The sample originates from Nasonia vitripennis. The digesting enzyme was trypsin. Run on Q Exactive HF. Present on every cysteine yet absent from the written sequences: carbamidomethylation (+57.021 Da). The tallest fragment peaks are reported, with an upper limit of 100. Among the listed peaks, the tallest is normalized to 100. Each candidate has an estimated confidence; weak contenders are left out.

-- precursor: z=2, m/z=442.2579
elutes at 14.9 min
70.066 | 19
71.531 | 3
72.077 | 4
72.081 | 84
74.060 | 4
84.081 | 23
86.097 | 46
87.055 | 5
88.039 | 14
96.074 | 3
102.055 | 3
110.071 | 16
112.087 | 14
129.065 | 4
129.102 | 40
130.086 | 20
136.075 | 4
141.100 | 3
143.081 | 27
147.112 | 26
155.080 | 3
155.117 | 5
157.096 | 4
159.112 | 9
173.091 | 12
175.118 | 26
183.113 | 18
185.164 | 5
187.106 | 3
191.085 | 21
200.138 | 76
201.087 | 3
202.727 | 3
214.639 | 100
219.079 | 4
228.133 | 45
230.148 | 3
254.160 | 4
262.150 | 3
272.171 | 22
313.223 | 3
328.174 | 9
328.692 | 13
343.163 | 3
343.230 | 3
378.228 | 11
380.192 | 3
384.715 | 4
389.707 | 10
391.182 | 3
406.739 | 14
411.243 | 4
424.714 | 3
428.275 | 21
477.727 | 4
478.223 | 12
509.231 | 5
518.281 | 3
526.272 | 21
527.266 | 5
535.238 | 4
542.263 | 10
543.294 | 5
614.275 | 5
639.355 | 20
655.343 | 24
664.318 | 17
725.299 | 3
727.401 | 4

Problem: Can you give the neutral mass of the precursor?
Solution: 882.501 Da, found by subtracting 1.00728 from the m/z and multiplying the difference by 2.

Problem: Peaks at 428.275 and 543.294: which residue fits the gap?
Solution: The spacing comes out at 115.019. That corresponds to aspartate (D), residue mass 115.027.

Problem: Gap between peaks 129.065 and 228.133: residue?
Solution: The separation is 99.068, consistent with valine (V) at residue mass 99.068.

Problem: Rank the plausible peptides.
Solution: AGVIDRPR - 99%

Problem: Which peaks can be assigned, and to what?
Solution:
- immonium P, 70.066
- immonium V, 72.081
- immonium L/I, 86.097
- immonium D, 88.039
- immonium R-NH3, 112.087
- b2, 129.065
- int. GV-CO, 129.102
- int. GV, 157.096
- y1, 175.118
- a3, 200.138
- b3, 228.133
- y2-H2O, 254.160
- y2, 272.171
- y5²⁺, 328.692
- y6²⁺, 378.228
- y7²⁺, 406.739
- y3-NH3, 411.243
- y3, 428.275
- y4-NH3, 526.272
- y4, 543.294
- y5-NH3, 639.355

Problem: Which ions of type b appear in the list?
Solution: b2 and b3.

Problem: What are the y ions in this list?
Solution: y1, y2, y3, y4, y5, y6 and y7.

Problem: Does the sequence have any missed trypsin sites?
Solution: No missed sites.

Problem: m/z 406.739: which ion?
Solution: m/z 406.739 is y7²⁺: the last 7 residues (GVIDRPR), charge 2+.